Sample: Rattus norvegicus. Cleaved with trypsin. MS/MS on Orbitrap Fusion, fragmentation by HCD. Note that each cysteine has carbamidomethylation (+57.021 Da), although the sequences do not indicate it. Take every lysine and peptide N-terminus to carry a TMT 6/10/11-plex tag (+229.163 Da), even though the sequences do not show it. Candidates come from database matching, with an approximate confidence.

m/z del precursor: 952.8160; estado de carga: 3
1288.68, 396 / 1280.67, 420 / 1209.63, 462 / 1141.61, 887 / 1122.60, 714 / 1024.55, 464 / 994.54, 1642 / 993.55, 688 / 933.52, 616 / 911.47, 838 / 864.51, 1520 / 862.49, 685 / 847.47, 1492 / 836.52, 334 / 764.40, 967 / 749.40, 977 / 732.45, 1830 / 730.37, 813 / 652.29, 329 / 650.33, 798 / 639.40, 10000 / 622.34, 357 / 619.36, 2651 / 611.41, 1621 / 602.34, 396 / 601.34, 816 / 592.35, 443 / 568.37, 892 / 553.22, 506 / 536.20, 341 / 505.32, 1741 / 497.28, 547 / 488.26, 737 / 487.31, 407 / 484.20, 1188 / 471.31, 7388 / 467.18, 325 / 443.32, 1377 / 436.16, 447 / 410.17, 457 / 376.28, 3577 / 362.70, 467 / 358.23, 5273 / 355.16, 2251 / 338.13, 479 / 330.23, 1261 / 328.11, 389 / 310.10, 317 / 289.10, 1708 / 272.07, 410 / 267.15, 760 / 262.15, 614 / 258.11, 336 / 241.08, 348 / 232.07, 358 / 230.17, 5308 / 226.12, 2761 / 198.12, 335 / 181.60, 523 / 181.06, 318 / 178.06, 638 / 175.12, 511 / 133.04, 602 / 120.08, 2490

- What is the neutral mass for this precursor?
  Take the m/z, subtract 1.00728, multiply what remains by 3, and you get 2855.426 Da.

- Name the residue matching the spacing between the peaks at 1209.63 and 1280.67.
  For a gap of 71.04, the match is alanine (A), with residue mass 71.04.

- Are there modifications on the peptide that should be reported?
  Nope.

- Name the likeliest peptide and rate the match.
  #1 QIPAPQEESACQFFFDLNEK [99%]

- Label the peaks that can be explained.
  376.28 [y(1)], 505.32 [y(2)], 619.36 [y(3)], 732.45 [y(4)], 847.47 [y(5)], 994.54 [y(6)], 1141.61 [y(7)], 1288.68 [y(8)], 358.23 [b(1)], 471.31 [b(2)], 568.37 [b(3)], 639.40 [b(4)], 864.51 [b(6)], 993.55 [b(7)], 1122.60 [b(8)], 1209.63 [b(9)], 1280.67 [b(10)], 487.31 [y(2)-18], 602.34 [y(3)-17], 330.23 [a(1)], 443.32 [a(2)], 611.41 [a(4)], 836.52 [a(6)], 198.12 [internal PQ-28], 226.12 [internal PQ], 232.07 [internal AC], 258.11 [internal QE], 289.10 [internal CQ], 355.16 [internal PQE], 410.17 [internal FFD], 436.16 [internal CQF], 484.20 [internal PQEE], 652.29 [internal PAPQEE], 120.08 [Imm-F], 133.04 [Imm-C(cam)], 230.17 [intact tag]

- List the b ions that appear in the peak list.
  b1, b2, b3, b4, b6, b7, b8, b9 and b10.

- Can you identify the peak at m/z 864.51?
  The ion at m/z 864.51 is b(6), corresponding to the first 6 residues (QIPAPQ), charge 1+.